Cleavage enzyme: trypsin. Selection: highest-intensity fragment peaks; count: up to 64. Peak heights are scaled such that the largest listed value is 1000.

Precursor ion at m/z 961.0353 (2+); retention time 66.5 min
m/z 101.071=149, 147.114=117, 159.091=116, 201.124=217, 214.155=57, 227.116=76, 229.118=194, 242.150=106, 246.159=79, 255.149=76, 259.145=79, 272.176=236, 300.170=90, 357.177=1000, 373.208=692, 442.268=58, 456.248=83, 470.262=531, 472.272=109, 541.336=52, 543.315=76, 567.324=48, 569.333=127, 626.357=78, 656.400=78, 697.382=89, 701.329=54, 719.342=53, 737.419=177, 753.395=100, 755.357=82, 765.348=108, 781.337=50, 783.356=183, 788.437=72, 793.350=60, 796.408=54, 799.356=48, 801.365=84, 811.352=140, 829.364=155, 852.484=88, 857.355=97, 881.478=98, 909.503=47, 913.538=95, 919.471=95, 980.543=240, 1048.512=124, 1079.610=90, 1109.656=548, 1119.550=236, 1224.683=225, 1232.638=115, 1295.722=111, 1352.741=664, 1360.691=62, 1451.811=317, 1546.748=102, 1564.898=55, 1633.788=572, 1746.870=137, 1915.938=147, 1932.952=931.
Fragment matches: 147.114 -> y1; 373.208 -> y3; 472.272 -> y4; 543.315 -> y5; 656.400 -> y6; 913.538 -> y9; 1109.656 -> y11; 1224.683 -> y12; 1295.722 -> y13; 1352.741 -> y14; 1451.811 -> y15; 1564.898 -> y16; 229.118 -> b2; 357.177 -> b3; 470.262 -> b4; 569.333 -> b5; 626.357 -> b6; 697.382 -> b7; 201.124 -> a2; 442.268 -> a4; 541.336 -> a5; 214.155 -> int. IQ-CO; 242.150 -> int. IQ; 101.071 -> imm Q
Proposed peptide: DIQIVGADPVGSILAVPEK
Probability: 0.99
Also possible: -
Elemental formula: C86H145N21O28
Matched intensity: 51%
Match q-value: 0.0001
Neutral mass: 1920.056 Da
Order not fixed by the main ion series: D1-I2, P9-V10, G11-I13, P17-E18